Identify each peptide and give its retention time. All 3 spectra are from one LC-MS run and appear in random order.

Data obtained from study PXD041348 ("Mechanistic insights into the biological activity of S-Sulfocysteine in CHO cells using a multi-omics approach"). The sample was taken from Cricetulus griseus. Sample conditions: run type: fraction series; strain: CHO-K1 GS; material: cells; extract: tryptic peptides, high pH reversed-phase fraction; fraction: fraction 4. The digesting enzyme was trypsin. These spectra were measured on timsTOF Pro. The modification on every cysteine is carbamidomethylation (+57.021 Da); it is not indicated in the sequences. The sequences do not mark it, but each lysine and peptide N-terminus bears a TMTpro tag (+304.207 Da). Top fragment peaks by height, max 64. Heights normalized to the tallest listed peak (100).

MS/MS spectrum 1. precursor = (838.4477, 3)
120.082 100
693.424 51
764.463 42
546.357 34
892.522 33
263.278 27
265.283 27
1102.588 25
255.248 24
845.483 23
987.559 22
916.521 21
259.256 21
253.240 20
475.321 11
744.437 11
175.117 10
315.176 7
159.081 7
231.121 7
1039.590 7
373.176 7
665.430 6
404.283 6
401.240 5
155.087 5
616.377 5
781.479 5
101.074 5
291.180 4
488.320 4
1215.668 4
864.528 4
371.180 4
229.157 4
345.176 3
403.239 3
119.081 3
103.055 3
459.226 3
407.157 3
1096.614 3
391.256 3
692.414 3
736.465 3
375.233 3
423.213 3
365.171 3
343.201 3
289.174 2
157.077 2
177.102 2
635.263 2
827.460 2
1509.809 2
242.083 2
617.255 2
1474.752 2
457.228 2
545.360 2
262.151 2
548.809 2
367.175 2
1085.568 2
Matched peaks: 175.117 is y1 +R | 262.151 is y2 +S | 375.233 is y3 +L | 488.320 is y4 +L | 616.377 is y5 +Q | 744.437 is y6 +Q | 845.483 is y7 +T | 916.521 is y8 +A | 987.559 is y9 +A | 1102.588 is y10 +D | 1215.668 is y11 +L | 1474.752 is y14 +GSD | 404.283 is b1 +V | 475.321 is b2 +A | 546.357 is b3 +A | 693.424 is b4 +F | 764.463 is b5 +A | 892.522 is b6 +Q | 1039.590 is b7 +F | 1096.614 is b8 +G | 1085.568 is y10-NH3 | 665.430 is a4 | 736.465 is a5 | 864.528 is a6 | 407.157 is internal-FGSD | 120.082 is imm. F
Possible identities:
1) VAAFAQFGSDLDAATQQLLSR | almost certain, 99%
Elution time: 171.8 minutes

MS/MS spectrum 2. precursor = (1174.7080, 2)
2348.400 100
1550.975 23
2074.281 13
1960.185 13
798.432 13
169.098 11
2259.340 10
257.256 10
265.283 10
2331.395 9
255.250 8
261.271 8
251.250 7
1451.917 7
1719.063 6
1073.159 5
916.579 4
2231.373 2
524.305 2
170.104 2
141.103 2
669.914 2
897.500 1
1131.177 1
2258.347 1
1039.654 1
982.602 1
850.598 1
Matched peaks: 798.432 is y8 | 897.500 is y9 +V | 850.598 is b2 +KI | 1451.917 is b8 | 1550.975 is b9 +V | 1719.063 is b11 +PA | 916.579 is b12²⁺ +L | 2074.281 is b14 +EI | 1073.159 is b15²⁺ +A | 2259.340 is b16 +N | 2348.400 is precursor | 524.305 is internal-PALEI
Possible identities:
1) KISSVQSIVPALEIANA | almost certain, 99%
Elution time: 150.4 minutes

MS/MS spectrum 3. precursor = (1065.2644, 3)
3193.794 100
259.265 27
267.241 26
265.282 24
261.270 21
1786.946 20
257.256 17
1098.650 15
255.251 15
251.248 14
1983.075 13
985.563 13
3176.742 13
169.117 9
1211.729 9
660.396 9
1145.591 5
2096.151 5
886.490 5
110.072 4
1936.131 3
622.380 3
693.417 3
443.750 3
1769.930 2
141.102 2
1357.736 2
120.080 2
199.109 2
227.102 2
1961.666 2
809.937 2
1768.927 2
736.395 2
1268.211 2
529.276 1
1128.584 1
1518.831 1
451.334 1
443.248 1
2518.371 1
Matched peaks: 622.380 is y3 +GNK | 693.417 is y4 +A | 1145.591 is y9 | 1357.736 is y11 +VI | 736.395 is y12²⁺ +N | 809.937 is y13²⁺ +F | 1786.946 is y15 +PA | 1983.075 is y17 +PV | 2096.151 is y18 +L | 660.396 is b4 | 886.490 is b6 +PE | 985.563 is b7 +V | 1098.650 is b8 +I | 1211.729 is b9 +L | 1936.131 is b16 | 1128.584 is y9-NH3 | 1768.927 is y15-H2O | 1769.930 is y15-NH3 | 3193.794 is precursor | 529.276 is internal-PAFNV | 110.072 is imm. H | 120.080 is imm. F
Possible identities:
1) LAGNPEVILPVPAFNVINGGSHAGNK | almost certain, 99%
Elution time: 153.8 minutes